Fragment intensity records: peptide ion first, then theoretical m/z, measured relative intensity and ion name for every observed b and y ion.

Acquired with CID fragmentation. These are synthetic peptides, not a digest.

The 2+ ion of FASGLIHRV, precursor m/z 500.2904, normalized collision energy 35
219.113 16 b(2)
262.669 3 y(4)++
274.187 21 y(2)
306.145 7 b(3)
319.211 4 y(5)++
347.722 9 y(6)++
363.166 3 b(4)
391.238 100 y(7)++
411.246 63 y(3)
426.756 26 y(8)++
441.751 71 b(8)++
476.250 22 b(5)
524.330 67 y(4)
589.334 10 b(6)
637.414 13 y(5)
694.436 22 y(6)
726.393 16 b(7)
781.468 51 y(7)
852.505 3 y(8)

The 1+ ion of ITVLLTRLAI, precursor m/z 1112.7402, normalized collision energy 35
427.292 6 b(4)
472.324 2 y(4)
540.376 3 b(5)
573.372 3 y(5)
686.456 3 y(6)
797.524 35 b(7)
799.540 4 y(7)
898.608 3 y(8)
910.608 14 b(8)
981.646 37 b(9)
999.656 100 y(9)

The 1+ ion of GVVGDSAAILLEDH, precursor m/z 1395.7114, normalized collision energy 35
428.214 2 b(5)
513.230 23 y(4)
515.246 7 b(6)
586.283 8 b(7)
626.314 75 y(5)
657.320 14 b(8)
739.398 32 y(6)
770.404 45 b(9)
810.436 37 y(7)
881.473 12 y(8)
883.488 60 b(10)
968.505 100 y(9)
996.572 37 b(11)
1083.532 5 y(10)
1125.615 26 b(12)
1140.553 49 y(11)
1239.622 33 y(12)
1240.642 40 b(13)

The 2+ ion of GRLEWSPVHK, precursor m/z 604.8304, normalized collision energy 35
214.130 3 b(2)
284.172 12 y(2)
413.714 8 b(7)++
441.727 1 y(7)++
456.257 14 b(4)
463.248 2 b(8)++
480.293 9 y(4)
498.269 3 y(8)++
531.778 83 b(9)++
567.325 8 y(5)
576.320 35 y(9)++
642.336 8 b(5)
729.368 14 b(6)
753.404 10 y(6)
826.421 1 b(7)
882.447 2 y(7)
925.489 100 b(8)
995.531 5 y(8)
1062.548 20 b(9)

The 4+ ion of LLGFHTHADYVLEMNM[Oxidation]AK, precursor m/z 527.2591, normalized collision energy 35
183.096 2 y(3)++
218.150 4 y(2)
227.175 4 b(2)
240.118 2 y(4)++
269.482 1 b(7)+++
284.197 2 b(3)
305.638 10 y(5)++
331.503 1 b(9)+++
365.185 4 y(3)
370.159 12 y(6)++
403.719 2 b(7)++
418.880 5 b(11)+++
426.701 29 y(7)++
439.238 4 b(8)++
456.575 16 b(12)+++
476.236 4 y(8)++
479.228 32 y(4)
479.888 10 y(12)+++
496.751 5 b(9)++
499.589 27 b(13)+++
513.571 14 y(13)+++
557.767 2 y(9)++
559.257 2 y(14)+++
578.283 18 b(10)++
581.284 2 b(15)+++
608.280 2 y(15)+++
610.269 46 y(5)
615.281 2 y(10)++
627.817 100 b(11)++
630.296 11 b(16)+++
650.799 2 y(11)++
653.975 6 b(17)+++
664.982 6 y(17)+++
669.372 14 b(6)
684.359 71 b(12)++
719.329 2 y(12)++
739.311 35 y(6)
748.880 67 b(13)++
814.401 4 b(14)++
852.395 6 y(7)

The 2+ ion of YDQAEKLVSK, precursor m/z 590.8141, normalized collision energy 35
234.145 50 y(2)
279.098 24 b(2)
333.213 22 y(3)
407.156 28 b(3)
424.711 3 b(7)++
446.297 36 y(4)
451.769 100 y(8)++
474.245 16 b(8)++
478.193 84 b(4)
509.282 81 y(9)++
517.761 5 b(9)++
574.392 59 y(5)
607.236 14 b(5)
703.435 60 y(6)
735.331 9 b(6)
774.472 98 y(7)
848.415 24 b(7)
902.531 29 y(8)
947.483 66 b(8)
1017.557 14 y(9)
1034.515 33 b(9)

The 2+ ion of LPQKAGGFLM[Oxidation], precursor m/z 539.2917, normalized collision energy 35
166.053 7 y(1)
211.144 3 b(2)
279.137 6 y(2)
339.203 1 b(3)
426.206 5 y(3)
434.223 4 y(8)++
456.769 5 b(9)++
467.298 4 b(4)
483.227 100 y(4)
595.356 2 b(6)
611.286 5 y(6)
652.378 2 b(7)
739.381 7 y(7)
799.446 8 b(8)
867.439 8 y(8)
912.530 19 b(9)
964.492 2 y(9)

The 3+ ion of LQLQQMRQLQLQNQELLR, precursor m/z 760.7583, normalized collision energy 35
242.150 7 b(2)
288.203 5 y(2)
355.234 4 b(3)
401.287 5 y(3)
449.750 1 b(7)++
450.749 2 y(7)++
483.293 3 b(4)
507.291 6 y(8)++
513.779 5 b(8)++
530.330 8 y(4)
570.321 17 b(9)++
571.320 4 y(9)++
611.351 4 b(5)
627.862 3 y(10)++
634.351 25 b(10)++
658.388 11 y(5)
690.893 31 b(11)++
691.891 6 y(11)++
742.392 5 b(6)
754.922 1 b(12)++
769.942 11 y(12)++
772.431 25 y(6)
811.943 8 b(13)++
835.462 14 y(13)++
875.973 9 b(14)++
898.493 5 b(7)
899.491 20 y(14)++
900.490 31 y(7)
940.494 10 b(15)++
963.521 31 y(15)++
997.036 9 b(16)++
1013.574 26 y(8)
1020.063 100 y(16)++
1026.551 7 b(8)
1053.578 21 b(17)++
1084.092 2 y(17)++
1139.635 8 b(9)
1141.632 12 y(9)
1267.694 6 b(10)
1380.778 3 b(11)

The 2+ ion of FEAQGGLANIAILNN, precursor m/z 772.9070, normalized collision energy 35
247.104 6 y(2)
277.118 3 b(2)
348.155 4 b(3)
360.188 19 y(3)
473.272 10 y(4)
476.214 10 b(4)
533.235 3 b(5)
544.309 17 y(5)
590.257 5 b(6)
657.393 11 y(6)
703.341 30 b(7)
842.473 14 y(8)
888.421 17 b(9)
955.557 4 y(9)
1001.505 57 b(10)
1012.579 2 y(10)
1069.600 7 y(11)
1072.542 36 b(11)
1185.626 100 b(12)
1197.659 3 y(12)
1298.710 50 b(13)
1412.753 1 b(14)

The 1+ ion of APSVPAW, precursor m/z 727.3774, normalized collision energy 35
276.134 6 y(2)
355.198 8 b(4)
373.187 100 y(3)
452.250 2 b(5)
472.255 4 y(4)
523.287 16 b(6)
656.340 2 y(6)

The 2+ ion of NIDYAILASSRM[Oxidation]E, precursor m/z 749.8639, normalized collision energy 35
228.134 2 b(2)
295.096 23 y(2)
343.161 6 b(3)
451.197 27 y(3)
461.737 1 y(8)++
506.225 5 b(4)
538.229 48 y(4)
577.262 18 b(5)
602.820 15 b(11)++
625.261 100 y(5)
636.300 2 y(11)++
676.337 29 b(12)++
690.346 43 b(6)
696.298 78 y(6)
803.430 39 b(7)
809.382 61 y(7)
874.467 70 b(8)
922.466 25 y(8)
961.499 34 b(9)
993.503 18 y(9)
1048.531 5 b(10)
1156.567 8 y(10)
1204.632 65 b(11)
1271.594 17 y(11)

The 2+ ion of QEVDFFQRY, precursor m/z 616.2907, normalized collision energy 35
182.081 4 y(1)
258.108 16 b(2)
338.182 70 y(2)
357.177 17 b(3)
380.692 2 y(5)++
438.206 3 y(6)++
466.241 100 y(3)
472.204 7 b(4)
487.740 22 y(7)++
525.754 40 b(8)++
760.378 76 y(5)
766.341 5 b(6)
875.405 84 y(6)
894.399 6 b(7)
974.473 47 y(7)
1103.516 2 y(8)

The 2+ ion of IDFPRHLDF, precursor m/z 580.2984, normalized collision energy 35
166.086 3 y(1)
229.118 7 b(2)
266.132 2 y(4)++
281.113 6 y(2)
376.187 3 b(3)
383.703 29 b(6)++
392.709 8 y(6)++
394.197 1 y(3)
440.245 40 b(7)++
466.243 100 y(7)++
473.239 1 b(4)
497.759 95 b(8)++
523.756 17 y(8)++
531.256 2 y(4)
629.341 3 b(5)
687.357 2 y(5)
766.399 15 b(6)
784.410 22 y(6)
879.484 21 b(7)
931.478 8 y(7)
994.510 8 b(8)
1046.505 3 y(8)

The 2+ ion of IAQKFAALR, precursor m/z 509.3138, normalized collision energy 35
175.119 5 y(1)
185.128 8 b(2)
288.203 4 y(2)
313.187 15 b(3)
353.224 4 y(6)++
359.240 11 y(3)
417.253 20 y(7)++
430.277 36 y(4)
441.282 7 b(4)
452.772 68 y(8)++
577.346 100 y(5)
588.350 10 b(5)
659.388 6 b(6)
705.441 55 y(6)
730.425 3 b(7)
833.499 18 y(7)
843.509 6 b(8)
904.536 3 y(8)